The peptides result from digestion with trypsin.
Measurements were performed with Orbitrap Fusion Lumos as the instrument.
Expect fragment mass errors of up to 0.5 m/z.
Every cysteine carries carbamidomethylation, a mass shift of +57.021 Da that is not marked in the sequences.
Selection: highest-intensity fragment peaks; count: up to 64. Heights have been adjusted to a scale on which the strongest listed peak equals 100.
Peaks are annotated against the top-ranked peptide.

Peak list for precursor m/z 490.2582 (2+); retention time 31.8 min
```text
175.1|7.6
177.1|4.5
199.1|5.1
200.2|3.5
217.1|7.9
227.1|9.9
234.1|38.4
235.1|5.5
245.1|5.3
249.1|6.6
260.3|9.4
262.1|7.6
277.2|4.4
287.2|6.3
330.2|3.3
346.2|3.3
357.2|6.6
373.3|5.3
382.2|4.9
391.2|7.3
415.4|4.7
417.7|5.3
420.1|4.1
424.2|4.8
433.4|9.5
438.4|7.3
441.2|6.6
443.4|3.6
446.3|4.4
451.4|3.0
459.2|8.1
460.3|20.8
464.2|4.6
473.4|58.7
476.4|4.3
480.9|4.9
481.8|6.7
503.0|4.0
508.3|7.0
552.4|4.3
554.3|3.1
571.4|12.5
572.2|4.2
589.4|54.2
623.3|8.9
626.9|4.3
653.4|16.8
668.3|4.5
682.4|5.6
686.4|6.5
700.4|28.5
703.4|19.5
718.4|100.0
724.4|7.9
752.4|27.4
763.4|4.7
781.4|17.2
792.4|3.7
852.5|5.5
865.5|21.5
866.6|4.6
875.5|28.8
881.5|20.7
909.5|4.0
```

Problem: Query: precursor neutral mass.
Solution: In daltons, 978.502, from (m/z − 1.00728) × 2.

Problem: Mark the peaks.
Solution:
mz,ion
260.3,y2 +LK
460.3,y4 +SL
589.4,y5 +E
718.4,y6 +E
865.5,y7 +F
433.4,y7(2+)
262.1,b2 +NF
391.2,b3 +E
571.4,y5-H2O
700.4,y6-H2O
245.1,b2-NH3
234.1,a2
572.2,y5-H2O isotope
866.6,y7 isotope

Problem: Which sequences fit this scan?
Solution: NFEESLLK
ID confidence: 0.99